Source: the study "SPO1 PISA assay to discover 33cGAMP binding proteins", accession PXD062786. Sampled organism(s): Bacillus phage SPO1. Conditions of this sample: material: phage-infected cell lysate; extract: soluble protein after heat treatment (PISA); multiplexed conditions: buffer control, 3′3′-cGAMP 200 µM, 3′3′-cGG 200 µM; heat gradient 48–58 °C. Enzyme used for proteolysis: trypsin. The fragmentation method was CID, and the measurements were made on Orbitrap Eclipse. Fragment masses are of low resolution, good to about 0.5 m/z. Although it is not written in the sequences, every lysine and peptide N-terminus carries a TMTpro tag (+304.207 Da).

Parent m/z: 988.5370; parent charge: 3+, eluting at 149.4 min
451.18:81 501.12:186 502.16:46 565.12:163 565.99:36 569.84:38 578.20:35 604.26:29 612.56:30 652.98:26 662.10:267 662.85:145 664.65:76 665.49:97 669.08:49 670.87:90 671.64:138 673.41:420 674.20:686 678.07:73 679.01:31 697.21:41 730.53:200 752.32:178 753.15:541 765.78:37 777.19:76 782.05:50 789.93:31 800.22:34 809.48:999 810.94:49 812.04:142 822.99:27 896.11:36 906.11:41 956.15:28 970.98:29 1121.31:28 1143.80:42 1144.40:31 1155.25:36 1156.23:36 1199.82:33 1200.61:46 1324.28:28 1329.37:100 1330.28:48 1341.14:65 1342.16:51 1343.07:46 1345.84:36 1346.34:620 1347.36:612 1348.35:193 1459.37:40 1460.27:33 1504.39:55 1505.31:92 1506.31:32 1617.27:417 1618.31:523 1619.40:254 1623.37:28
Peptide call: PVPVDGNGDSVYIPQTNEVINK
Estimated probability: 99%
Modified residues: only the fixed ones | Calculated monoisotopic mass: 2962.5897 Da | Mass error: -0.2 ppm | Bond coverage: 11 of 21 | Species: Bacillus phage | Measured neutral mass: 2962.589 Da | Residues the ladder does not order: P1-V2, P3-V4, D5-D9, S10-V11, P14-Q15, T16-E18
Peak annotations:
451.18 81 y1
501.12 186 b2
502.16 46 b2 13C
565.12 163 y2
565.99 36 y2 13C
569.84 38 unassigned
578.20 35 unassigned
604.26 29 unassigned
612.56 30 unassigned
652.98 26 unassigned
662.10 267 b11-H2O++
662.85 145 unassigned
664.65 76 unassigned
665.49 97 unassigned
669.08 49 unassigned
670.87 90 unassigned
671.64 138 b11++
673.41 420 unassigned
674.20 686 y9++
678.07 73 y3
679.01 31 y3 13C
697.21 41 b4
730.53 200 y10++
752.32 178 unassigned
753.15 541 b12++
765.78 37 unassigned
777.19 76 y4
782.05 50 unassigned
789.93 31 unassigned
800.22 34 b13-H2O++
809.48 999 b13++
810.94 49 unassigned
812.04 142 y11++
822.99 27 unassigned
896.11 36 unassigned
906.11 41 unassigned
956.15 28 unassigned
970.98 29 unassigned
1121.31 28 y7
1143.80 42 unassigned
1144.40 31 unassigned
1155.25 36 b9
1156.23 36 unassigned
1199.82 33 b20++
1200.61 46 unassigned
1324.28 28 unassigned
1329.37 100 y9-NH3
1330.28 48 y9-NH3 13C
1341.14 65 unassigned
1342.16 51 unassigned
1343.07 46 unassigned
1345.84 36 unassigned
1346.34 620 y9
1347.36 612 y9 13C
1348.35 193 unassigned
1459.37 40 unassigned
1460.27 33 unassigned
1504.39 55 b12
1505.31 92 unassigned
1506.31 32 unassigned
1617.27 417 unassigned
1618.31 523 unassigned
1619.40 254 unassigned
1623.37 28 unassigned